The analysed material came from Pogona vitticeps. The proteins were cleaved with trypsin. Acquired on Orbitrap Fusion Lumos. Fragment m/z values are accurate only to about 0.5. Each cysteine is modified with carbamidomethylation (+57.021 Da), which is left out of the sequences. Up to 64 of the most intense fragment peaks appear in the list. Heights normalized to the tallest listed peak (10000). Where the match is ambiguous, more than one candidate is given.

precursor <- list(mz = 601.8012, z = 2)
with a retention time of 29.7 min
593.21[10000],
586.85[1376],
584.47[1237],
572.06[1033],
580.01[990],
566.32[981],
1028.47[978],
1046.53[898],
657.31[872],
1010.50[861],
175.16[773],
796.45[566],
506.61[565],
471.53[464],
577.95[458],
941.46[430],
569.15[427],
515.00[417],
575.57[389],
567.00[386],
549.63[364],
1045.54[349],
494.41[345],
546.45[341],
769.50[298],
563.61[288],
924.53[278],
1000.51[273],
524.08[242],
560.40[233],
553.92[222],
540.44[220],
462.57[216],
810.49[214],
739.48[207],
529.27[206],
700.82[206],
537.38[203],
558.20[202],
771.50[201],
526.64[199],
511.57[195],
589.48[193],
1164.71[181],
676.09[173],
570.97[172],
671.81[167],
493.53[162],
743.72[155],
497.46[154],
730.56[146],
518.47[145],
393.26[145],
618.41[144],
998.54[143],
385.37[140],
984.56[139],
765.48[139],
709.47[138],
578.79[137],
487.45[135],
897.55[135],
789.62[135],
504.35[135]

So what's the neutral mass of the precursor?
Multiplying (m/z − 1.00728) by 2 gives a neutral mass of 1201.588 Da.

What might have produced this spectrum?
SSSKRYTMSR (0.99)

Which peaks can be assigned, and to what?
mz,ion
529.27,b5-NH3
546.45,b5
558.20,y9^2+
593.21,precursor-H2O^2+
657.31,y5
796.45,y6-NH3
810.49,b7
1000.51,a9
1010.50,b9-H2O or y8-H2O
1028.47,b9 or y8

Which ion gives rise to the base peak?
Peak at m/z 593.21, assigned precursor-H2O^2+: the whole peptide after loss of water.

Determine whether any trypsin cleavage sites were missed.
2, located after K4 and R5.

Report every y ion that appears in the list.
y5 and y9.